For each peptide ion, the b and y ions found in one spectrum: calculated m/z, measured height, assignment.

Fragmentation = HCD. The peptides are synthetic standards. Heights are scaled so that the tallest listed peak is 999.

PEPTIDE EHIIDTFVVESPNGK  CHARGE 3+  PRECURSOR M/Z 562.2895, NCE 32
147.113 37 y1
204.134 85 y2
208.119 17 y4++
267.109 205 b2
316.156 56 y6++
318.177 72 y3
355.179 27 b6++
365.690 55 y7++
380.193 410 b3
415.224 699 y8++
415.230 699 y4
428.714 20 b7++
478.248 40 b8++
493.277 112 b4
502.262 818 y5
608.304 173 b5
631.305 856 y6
709.352 542 b6
730.373 999 y7
778.409 126 y14++
829.441 280 y8
856.420 524 b7
955.488 294 b8
1054.557 30 b9

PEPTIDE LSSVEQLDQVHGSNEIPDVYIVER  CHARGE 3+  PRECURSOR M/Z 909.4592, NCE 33
175.119 183 y1
201.123 181 b2
288.155 46 b3
304.162 34 y2
387.224 26 b4
403.230 59 y3
495.766 118 y8++
516.314 77 y4
644.325 46 b6
679.377 125 y5
778.446 264 y6
812.384 35 b15++
814.407 210 y14++
863.942 68 y15++
872.436 37 b8
893.473 104 y7
927.971 54 y16++
985.484 113 y17++
990.525 999 y8
1042.026 66 y18++
1103.609 82 y9
1162.574 47 b21++
1170.577 119 y20++
1220.111 51 y21++
1232.652 48 y10
1263.627 52 y22++
1307.143 46 y23++
1346.695 45 y11
1433.727 45 y12
1490.749 181 y13
1627.807 138 y14

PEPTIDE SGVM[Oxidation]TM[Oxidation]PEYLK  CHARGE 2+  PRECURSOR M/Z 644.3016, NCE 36
145.061 96 b2
147.113 312 y1
244.129 515 b3
260.197 208 y2
325.181 16 y5++
391.165 194 b4
398.699 11 y6++
423.260 288 y3
449.223 9 y7++
492.212 32 b5
522.741 29 y8++
552.303 60 y4
572.275 5 y9++
639.248 45 b6
649.356 999 y5
796.391 168 y6
865.343 13 b8
897.439 259 y7
1044.474 107 y8

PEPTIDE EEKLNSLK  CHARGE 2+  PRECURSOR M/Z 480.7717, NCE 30
147.113 999 y1
260.197 192 y2
347.229 135 y3
351.729 225 y6++
416.250 241 y7++
461.272 243 y4
574.356 350 y5
702.451 233 y6
814.430 112 b7
831.493 198 y7

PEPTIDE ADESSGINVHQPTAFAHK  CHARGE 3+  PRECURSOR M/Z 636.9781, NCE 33
147.113 240 y1
187.071 999 b2
284.172 330 y2
316.114 266 b3
355.209 134 y3
403.146 59 b4
502.277 84 y4
518.770 270 y9++
568.304 54 y10++
573.314 135 y5
625.325 422 y11++
674.362 47 y6
681.867 109 y12++
710.378 370 y13++
753.894 443 y14++
771.415 776 y7
797.410 559 y15++
861.932 152 y16++
899.473 134 y8
919.445 106 y17++
1036.532 320 y9
1249.644 74 y11

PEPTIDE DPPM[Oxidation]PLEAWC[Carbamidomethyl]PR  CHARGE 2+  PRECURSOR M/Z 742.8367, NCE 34
175.119 130 y1
213.087 195 b2
272.172 103 y2
310.140 238 b3
432.202 83 y3
457.175 146 b4
514.753 76 y8++
588.270 32 y9++
618.282 99 y4
636.797 113 y10++
685.323 243 y11++
689.319 189 y5
818.361 158 y6
931.445 61 y7
1028.498 999 y8
1175.534 47 y9
1272.586 103 y10

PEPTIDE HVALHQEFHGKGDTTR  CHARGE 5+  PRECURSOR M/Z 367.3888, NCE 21
175.119 140 y1
189.111 20 y3++
237.135 191 b2
276.167 519 y2
279.661 276 b5++
291.151 240 y8+++
308.172 354 b3
340.174 707 y9+++
343.690 330 b6++
367.186 420 b9+++
367.693 966 y7++
377.214 847 y3
383.188 309 y10+++
386.193 78 b10+++
408.212 999 b7++
421.256 472 b4
425.874 253 y11+++
428.891 45 b11+++
436.223 525 y8++
447.899 132 b12+++
471.560 610 y12+++
481.746 175 b8++
486.241 165 b13+++
492.241 80 y4
509.255 119 y13+++
509.757 54 y9++
532.934 180 y14+++
549.263 262 y5
550.275 81 b9++
558.315 112 b5
574.278 45 y10++
638.307 46 y11++
671.344 21 b12++
677.358 18 y6
734.379 42 y7

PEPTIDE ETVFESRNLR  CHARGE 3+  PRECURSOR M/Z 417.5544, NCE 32
175.119 159 y1
231.098 11 b2
279.677 8 y4++
288.203 20 y2
323.193 357 y5++
387.714 257 y6++
402.246 35 y3
461.249 999 y7++
510.783 365 y8++
561.307 77 y9++
645.379 6 y5
774.422 5 y6
921.490 3 y7